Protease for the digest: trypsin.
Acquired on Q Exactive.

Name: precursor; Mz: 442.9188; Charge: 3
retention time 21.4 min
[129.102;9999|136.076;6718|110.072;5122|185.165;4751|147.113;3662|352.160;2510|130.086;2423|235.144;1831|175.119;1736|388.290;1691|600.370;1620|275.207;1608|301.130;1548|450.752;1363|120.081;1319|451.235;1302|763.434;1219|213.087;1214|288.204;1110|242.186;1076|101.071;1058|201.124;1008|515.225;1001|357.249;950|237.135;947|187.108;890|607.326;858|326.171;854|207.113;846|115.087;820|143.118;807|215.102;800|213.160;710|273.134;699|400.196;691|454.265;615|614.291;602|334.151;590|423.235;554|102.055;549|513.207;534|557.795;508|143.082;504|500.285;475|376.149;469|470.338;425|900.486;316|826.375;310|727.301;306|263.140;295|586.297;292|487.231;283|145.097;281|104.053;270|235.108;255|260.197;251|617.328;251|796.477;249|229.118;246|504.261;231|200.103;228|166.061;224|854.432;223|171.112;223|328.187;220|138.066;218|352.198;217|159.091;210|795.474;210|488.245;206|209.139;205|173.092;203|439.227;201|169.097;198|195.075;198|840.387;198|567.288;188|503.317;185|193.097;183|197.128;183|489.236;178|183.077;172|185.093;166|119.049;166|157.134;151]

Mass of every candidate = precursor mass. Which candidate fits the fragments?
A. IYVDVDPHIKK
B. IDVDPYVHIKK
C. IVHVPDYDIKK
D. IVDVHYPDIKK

Candidate D, IVDVHYPDIKK. Matches (b and y ions) = 4 for A, 7 for B, 7 for C and 13 for D.

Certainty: near certain, 99%
Fragment ions: imm. H at 110.072, y1-H2O at 129.102, y1-NH3 at 130.086, imm. Y at 136.076, y1 at 147.113, int(PD-CO) at 185.093, a2 at 185.165, int(VD-CO) at 187.108, int(DI-CO) at 201.124, int(VH-CO) at 209.139, int(PD) at 213.087, b2 at 213.160, int(VD) at 215.102, int(DI) at 229.118, int(VH) at 237.135, int(IK) at 242.186, int(HY-CO) at 273.134, y2 at 275.207, int(HY) at 301.130, int(PDI) at 326.171, b3 at 328.187, int(DVH) at 352.160, int(YPD) at 376.149, y3 at 388.290, int(VHY) at 400.196, y7++ at 450.752, int(PDIK) at 454.265, int(YPDI) at 489.236, y8++ at 500.285, y4 at 503.317, int(HYPD) at 513.207, int(DVHY) at 515.225, y9++ at 557.795, y5 at 600.370, y10++ at 607.326, y6 at 763.434, y7 at 900.486